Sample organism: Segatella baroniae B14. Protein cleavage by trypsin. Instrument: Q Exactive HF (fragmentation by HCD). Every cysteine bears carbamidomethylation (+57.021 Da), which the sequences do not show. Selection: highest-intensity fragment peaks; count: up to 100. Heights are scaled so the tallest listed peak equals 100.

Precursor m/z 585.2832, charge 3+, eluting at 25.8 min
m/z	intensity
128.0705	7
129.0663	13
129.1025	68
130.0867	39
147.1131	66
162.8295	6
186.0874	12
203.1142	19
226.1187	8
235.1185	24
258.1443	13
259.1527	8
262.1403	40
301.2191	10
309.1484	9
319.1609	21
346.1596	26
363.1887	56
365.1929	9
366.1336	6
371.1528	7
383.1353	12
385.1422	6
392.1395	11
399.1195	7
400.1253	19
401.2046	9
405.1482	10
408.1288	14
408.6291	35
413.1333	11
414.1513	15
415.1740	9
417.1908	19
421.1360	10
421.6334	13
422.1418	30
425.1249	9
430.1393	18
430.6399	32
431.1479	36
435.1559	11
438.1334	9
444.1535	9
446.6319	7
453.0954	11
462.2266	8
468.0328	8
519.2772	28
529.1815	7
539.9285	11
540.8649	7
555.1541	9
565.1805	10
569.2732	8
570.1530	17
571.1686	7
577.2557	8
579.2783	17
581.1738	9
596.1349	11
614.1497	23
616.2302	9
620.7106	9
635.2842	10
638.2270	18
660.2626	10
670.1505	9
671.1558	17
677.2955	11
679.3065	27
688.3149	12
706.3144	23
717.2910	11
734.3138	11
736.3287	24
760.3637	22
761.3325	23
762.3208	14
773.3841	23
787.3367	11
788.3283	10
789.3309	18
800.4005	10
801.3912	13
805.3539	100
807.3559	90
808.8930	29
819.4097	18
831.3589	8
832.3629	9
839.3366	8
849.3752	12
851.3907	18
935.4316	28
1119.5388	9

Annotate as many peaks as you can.
129.10 → y1-H2O
130.09 → y1-NH3
147.11 → y1
235.12 → b2
258.14 → y2-H2O
309.15 → b6-H2O^2
401.20 → b8-H2O^2
462.23 → y4
577.26 → y5
579.28 → precursor-H2O^3
635.28 → b6
688.31 → b7-H2O
706.31 → b7
760.36 → y14^2
789.33 → y7-H2O
801.39 → b8-H2O
808.89 → y15^2
819.41 → b8
935.43 → y8
1119.54 → y10

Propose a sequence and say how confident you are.
HPANTNALKTEDGEEK [very strong]

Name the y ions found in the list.
y1, y4, y5, y8, y10, y14 and y15.

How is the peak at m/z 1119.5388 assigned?
The peak at m/z 1119.5388 comes from y10, that is, the last 10 residues (ALKTEDGEEK), charge 1+.

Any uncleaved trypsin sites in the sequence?
Yes, 1: after K9.

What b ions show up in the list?
b2, b6, b7 and b8.